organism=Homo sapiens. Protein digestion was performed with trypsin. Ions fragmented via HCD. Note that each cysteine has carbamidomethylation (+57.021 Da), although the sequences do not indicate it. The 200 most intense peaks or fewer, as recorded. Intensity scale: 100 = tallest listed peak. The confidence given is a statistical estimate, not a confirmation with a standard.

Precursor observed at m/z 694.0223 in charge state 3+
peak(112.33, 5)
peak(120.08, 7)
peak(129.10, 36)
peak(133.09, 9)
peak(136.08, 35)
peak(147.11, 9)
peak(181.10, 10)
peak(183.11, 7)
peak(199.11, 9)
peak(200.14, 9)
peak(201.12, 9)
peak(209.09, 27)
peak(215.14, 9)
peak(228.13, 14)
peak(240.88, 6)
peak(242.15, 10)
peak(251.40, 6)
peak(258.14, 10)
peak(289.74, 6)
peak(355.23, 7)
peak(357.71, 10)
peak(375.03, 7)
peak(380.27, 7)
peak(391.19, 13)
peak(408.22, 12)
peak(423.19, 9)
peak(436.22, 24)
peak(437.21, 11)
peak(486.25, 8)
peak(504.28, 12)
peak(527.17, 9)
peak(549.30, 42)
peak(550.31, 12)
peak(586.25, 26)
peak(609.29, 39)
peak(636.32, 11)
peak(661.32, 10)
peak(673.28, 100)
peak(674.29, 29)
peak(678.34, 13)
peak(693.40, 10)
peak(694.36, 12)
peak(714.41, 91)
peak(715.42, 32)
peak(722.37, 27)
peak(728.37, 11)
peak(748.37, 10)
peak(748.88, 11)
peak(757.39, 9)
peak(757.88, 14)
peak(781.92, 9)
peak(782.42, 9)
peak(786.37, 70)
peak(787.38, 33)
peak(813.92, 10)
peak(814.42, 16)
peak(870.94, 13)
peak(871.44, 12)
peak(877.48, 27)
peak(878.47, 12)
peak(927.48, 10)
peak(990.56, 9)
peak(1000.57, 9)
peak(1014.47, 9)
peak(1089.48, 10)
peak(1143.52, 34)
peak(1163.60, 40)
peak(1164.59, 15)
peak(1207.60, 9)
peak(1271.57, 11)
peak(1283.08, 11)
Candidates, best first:
1. EPLNIELKEDILSYM[+15.9949]EK, very high
Chemical formula: C92H150N20O32S | Precursor mass error: +0.2 ppm | Bonds covered: 12 of 16 | From protein: Zinc finger B-box domain-containing protein 1 (ZBBX, A8MT70) | Protein's organism: Homo sapiens | Order not shown by the fragments: E1-P2, E6-L7, D10-I11, M15-E16
Interpreted peaks: 129.10 (y1-H2O), 136.08 (imm Y), 147.11 (y1), 183.11 (internal LS-H2O), 199.11 (a2), 200.14 (internal LN-CO), 201.12 (internal LS), 209.09 (b2-H2O), 228.13 (internal LN), 258.14 (y2-H2O), 423.19 (y3), 436.22 (b4-H2O), 437.21 (b4-NH3), 549.30 (b5-H2O), 550.31 (b5-H2O iso1), 586.25 (y4), 609.29 (y5-CH4SO), 636.32 (y10^2+), 673.28 (y5), 674.29 (y5 iso1), 678.34 (b6-H2O), 722.37 (y6-CH4SO), 748.37 (y12-H2O^2+), 748.88 (y12-NH3^2+), 757.39 (y12^2+), 781.92 (y13-CH4SO^2+), 782.42 (y13-CH4SO^2+ iso1), 786.37 (y6), 787.38 (y6 iso1), 813.92 (y13^2+), 814.42 (y13^2+ iso1), 870.94 (y14^2+), 871.44 (y14^2+ iso1), 927.48 (y15^2+), 1014.47 (y8), 1143.52 (y9), 1163.60 (b10-H2O)